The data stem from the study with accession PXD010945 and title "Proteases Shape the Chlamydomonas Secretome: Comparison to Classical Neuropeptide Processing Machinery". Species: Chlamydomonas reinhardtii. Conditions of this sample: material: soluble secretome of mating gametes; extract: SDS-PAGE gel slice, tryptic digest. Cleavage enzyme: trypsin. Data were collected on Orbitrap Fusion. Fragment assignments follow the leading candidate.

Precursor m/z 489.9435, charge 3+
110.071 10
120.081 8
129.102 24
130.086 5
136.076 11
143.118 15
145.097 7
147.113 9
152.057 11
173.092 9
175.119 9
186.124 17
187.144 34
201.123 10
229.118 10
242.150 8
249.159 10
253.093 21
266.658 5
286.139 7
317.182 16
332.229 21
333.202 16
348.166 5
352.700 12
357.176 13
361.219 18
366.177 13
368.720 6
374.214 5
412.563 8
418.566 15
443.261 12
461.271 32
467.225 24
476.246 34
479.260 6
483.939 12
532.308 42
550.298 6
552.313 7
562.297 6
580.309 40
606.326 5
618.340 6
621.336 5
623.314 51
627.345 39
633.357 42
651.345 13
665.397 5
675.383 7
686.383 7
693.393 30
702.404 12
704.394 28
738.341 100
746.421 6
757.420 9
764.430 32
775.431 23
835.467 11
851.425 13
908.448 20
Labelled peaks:
* 147.113 = y1
* 332.229 = y3
* 461.271 = y4
* 532.308 = y5
* 266.658 = y5++
* 633.357 = y6
* 317.182 = y6++
* 704.394 = y7
* 352.700 = y7++
* 775.431 = y8
* 627.345 = y12++
* 418.566 = y12+++
* 467.225 = b4
* 580.309 = b5
* 693.393 = b6
* 764.430 = b7
* 835.467 = b8
* 129.102 = y1-H2O
* 130.086 = y1-NH3
* 443.261 = y4-H2O
* 686.383 = y7-H2O
* 757.420 = y8-H2O
* 550.298 = y11-NH3++
* 618.340 = y12-H2O++
* 562.297 = b5-H2O
* 675.383 = b6-H2O
* 746.421 = b7-H2O
* 187.144 = a2
* 552.313 = a5
* 665.397 = a6
* 483.939 = precursor-H2O+++
* 145.097 = int. AT-CO
* 173.092 = int. AT
* 186.124 = int. GK
* 201.123 = int. DL-CO
* 229.118 = int. DL
* 253.093 = int. HD
* 366.177 = int. LHD
* 479.260 = int. LHDL
* 110.071 = immonium H
Peptide candidates:
1. TLHDLLAATAEGKK: very strong, 99%
Modified residues: none
Calculated monoisotopic mass: 1466.8093 Da
Mass error: -0.4 ppm
Share of listed intensity explained: 62%
Bonds covered: 10 of 13
Organism: Chlamydomonas reinhardtii
Precursor neutral mass: 1466.809 Da
Residues the ladder does not order: T1-L2, H3-D4, G12-K13